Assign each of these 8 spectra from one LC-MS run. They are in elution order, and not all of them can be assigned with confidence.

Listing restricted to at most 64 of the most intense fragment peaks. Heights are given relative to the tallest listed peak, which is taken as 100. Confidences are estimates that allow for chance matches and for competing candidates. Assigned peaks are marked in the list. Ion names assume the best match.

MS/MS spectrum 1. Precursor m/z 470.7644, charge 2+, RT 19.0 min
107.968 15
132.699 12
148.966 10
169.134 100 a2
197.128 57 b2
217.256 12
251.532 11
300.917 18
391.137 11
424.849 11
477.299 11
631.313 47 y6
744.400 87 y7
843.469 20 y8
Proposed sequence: PVINSTPGR [85%]
Monoisotopic mass: 939.5138 Da
Matched intensity: 74%

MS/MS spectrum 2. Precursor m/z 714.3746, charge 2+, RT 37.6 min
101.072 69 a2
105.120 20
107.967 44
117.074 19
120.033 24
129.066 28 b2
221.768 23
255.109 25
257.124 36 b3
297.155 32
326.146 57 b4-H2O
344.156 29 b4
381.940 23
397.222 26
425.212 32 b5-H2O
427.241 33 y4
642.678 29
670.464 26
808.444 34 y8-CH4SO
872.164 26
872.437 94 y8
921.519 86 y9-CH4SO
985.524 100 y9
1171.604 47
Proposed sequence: AGQSVIGLQM(ox)GTNK(+8) [90%]
Monoisotopic mass: 1426.7330 Da
Matched intensity: 62%
Taxon: Homo sapiens

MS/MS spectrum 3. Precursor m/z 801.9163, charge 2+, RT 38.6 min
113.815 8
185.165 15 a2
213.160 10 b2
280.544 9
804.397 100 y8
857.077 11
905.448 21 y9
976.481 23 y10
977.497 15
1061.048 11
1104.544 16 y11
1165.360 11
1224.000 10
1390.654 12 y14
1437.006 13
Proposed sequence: VIGTQQATPGPAYSGR [90%]
Monoisotopic mass: 1601.8162 Da
Matched intensity: 69%

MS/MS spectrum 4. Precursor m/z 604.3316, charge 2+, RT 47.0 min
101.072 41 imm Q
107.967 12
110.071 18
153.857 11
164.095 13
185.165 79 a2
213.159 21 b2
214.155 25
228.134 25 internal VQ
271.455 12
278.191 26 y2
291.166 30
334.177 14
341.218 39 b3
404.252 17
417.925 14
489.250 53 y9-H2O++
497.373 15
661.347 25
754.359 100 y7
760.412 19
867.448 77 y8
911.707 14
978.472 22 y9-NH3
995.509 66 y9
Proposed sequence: IVQISGNSMPR(+6) [80%]

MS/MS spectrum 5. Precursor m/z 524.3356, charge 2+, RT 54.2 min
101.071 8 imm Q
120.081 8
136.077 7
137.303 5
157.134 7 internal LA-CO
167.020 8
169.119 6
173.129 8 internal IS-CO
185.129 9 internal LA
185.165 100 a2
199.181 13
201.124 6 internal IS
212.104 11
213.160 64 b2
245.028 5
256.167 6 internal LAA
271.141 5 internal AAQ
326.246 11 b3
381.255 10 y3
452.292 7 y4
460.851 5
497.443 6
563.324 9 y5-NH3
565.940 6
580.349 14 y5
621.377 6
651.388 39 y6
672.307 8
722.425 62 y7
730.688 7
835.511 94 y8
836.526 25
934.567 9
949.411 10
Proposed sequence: IVLAAQAISR(+6) [99%]
Monoisotopic mass: 1046.6544 Da
Matched intensity: 76%
Taxon: Homo sapiens

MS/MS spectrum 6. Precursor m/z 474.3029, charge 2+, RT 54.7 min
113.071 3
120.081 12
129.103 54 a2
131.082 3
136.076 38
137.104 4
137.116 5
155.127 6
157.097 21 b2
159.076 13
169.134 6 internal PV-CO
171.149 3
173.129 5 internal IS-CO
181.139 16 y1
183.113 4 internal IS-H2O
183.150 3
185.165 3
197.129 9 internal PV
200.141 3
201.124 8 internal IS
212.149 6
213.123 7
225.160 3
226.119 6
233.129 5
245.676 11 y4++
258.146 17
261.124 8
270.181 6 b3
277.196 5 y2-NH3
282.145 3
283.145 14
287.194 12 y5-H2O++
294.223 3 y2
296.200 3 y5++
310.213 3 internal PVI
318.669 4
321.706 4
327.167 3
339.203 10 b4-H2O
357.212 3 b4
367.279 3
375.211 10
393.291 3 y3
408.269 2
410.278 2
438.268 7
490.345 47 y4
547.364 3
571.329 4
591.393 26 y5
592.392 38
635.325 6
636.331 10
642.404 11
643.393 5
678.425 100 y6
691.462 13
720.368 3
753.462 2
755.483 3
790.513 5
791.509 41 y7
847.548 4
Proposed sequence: GVISTPVIR(+6) [99%]
Monoisotopic mass: 946.5907 Da
Matched intensity: 56%
Taxon: Homo sapiens

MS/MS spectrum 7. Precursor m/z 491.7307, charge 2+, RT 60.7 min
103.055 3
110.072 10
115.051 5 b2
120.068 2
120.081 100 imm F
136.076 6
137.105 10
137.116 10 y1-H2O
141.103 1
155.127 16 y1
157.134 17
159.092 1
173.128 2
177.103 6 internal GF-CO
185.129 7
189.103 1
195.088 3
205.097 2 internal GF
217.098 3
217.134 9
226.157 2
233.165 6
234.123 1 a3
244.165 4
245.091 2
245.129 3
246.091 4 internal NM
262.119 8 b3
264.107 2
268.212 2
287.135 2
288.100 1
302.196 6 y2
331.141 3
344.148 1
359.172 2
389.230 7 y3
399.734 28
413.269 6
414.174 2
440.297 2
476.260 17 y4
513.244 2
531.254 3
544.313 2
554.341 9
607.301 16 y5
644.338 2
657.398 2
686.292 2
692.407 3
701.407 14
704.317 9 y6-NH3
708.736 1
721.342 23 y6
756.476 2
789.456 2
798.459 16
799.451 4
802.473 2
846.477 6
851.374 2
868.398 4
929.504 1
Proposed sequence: GGFNMSSFK(+8) [99%]
Monoisotopic mass: 981.4470 Da
Matched intensity: 51%
Taxon: Homo sapiens

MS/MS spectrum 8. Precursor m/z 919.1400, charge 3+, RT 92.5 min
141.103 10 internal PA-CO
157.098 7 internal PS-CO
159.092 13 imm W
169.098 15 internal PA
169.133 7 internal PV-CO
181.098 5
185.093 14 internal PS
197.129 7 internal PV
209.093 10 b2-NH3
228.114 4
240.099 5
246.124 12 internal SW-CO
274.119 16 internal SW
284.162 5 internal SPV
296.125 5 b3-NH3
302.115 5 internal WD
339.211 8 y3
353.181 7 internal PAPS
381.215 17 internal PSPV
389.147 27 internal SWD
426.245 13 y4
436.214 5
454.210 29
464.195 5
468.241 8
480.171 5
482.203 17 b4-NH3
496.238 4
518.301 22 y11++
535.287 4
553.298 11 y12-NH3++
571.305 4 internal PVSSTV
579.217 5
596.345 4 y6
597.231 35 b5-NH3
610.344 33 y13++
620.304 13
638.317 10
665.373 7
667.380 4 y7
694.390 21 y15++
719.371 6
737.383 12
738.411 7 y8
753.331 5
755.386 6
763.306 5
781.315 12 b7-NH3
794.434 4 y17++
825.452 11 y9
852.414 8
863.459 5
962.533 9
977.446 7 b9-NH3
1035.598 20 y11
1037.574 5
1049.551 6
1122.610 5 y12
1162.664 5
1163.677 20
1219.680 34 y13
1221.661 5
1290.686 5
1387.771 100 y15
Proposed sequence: QPSWDPSPVSSTVPAPSPLSAAAVSPSK(+8) [90%]
Monoisotopic mass: 2754.3956 Da
Matched intensity: 72%
Taxon: Homo sapiens

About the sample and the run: Sample source (organism): Homo sapiens. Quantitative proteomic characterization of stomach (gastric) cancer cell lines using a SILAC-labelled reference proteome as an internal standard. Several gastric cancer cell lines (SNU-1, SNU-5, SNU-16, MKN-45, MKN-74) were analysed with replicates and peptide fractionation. Conditions of this sample: strain: MKN-45; material: cells; health: stomach cancer; fraction: fraction 7. Cleaved with trypsin. Acquisition: HCD on Q Exactive.